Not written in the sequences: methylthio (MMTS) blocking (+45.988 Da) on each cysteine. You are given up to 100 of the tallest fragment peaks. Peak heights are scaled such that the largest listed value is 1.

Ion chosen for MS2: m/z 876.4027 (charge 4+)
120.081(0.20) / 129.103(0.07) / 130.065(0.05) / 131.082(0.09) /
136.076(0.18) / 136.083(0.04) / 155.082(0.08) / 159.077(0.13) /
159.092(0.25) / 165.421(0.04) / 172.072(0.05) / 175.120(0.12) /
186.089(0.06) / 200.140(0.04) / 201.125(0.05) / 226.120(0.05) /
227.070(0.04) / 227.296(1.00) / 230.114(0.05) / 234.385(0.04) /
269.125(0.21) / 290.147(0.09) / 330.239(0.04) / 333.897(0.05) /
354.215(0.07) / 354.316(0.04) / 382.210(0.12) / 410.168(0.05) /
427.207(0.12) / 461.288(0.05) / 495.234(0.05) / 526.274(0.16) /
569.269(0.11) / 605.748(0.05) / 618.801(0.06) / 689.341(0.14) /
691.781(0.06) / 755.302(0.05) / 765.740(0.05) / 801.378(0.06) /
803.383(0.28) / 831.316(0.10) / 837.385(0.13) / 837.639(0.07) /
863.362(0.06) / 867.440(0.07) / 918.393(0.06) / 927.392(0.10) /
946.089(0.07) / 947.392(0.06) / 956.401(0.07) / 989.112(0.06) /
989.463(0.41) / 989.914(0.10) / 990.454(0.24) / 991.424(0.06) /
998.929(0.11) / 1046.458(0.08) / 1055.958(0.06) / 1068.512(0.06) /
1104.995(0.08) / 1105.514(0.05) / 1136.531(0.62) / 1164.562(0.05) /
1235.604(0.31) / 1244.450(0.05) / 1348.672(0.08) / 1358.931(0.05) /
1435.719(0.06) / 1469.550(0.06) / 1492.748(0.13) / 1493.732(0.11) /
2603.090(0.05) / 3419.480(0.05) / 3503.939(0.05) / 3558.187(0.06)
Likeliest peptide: ASPGNIQGCDLHEGDWGQVGSIVFWNYVHDR
Confidence in the match: probable
Formula: C154H220N44O47S2 | Monoisotopic mass: 3501.5619 Da | Mass error: +5.6 ppm | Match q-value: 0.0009 | Organism: Arabidopsis thaliana | Precursor neutral mass: 3501.582 Da | Residues the ladder does not order: A1-S2, P3-Q18
Assigned peaks: 120.081 is F immonium, 131.082 is a2, 136.076 is Y immonium, 155.082 is PG internal, 159.077 is b2, 159.092 is W immonium, 172.072 is GN internal, 175.120 is y1, 186.089 is QG internal, 201.125 is SI internal, 269.125 is PGN internal, 290.147 is y2, 382.210 is PGNI internal, 410.168 is b5-NH3, 427.207 is y3, 495.234 is y7²⁺, 526.274 is y4, 689.341 is y5, 803.383 is y6, 947.392 is b18-H2O²⁺, 956.401 is b18²⁺, 989.463 is y7, 1136.531 is y8, 1235.604 is y9, 1348.672 is y10, 1435.719 is y11, 1492.748 is y12

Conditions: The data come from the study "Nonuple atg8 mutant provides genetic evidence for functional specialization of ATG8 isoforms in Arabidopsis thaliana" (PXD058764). The sample material stems from Arabidopsis thaliana. Sample conditions: strain: Col-0; material: seedlings, 7-day-old; extract: streptavidin pull-down of biotinylated proteins, on-bead trypsin digest. Proteolysis: trypsin. The mass spectrometer used was Orbitrap Exploris 480, with HCD as the fragmentation method.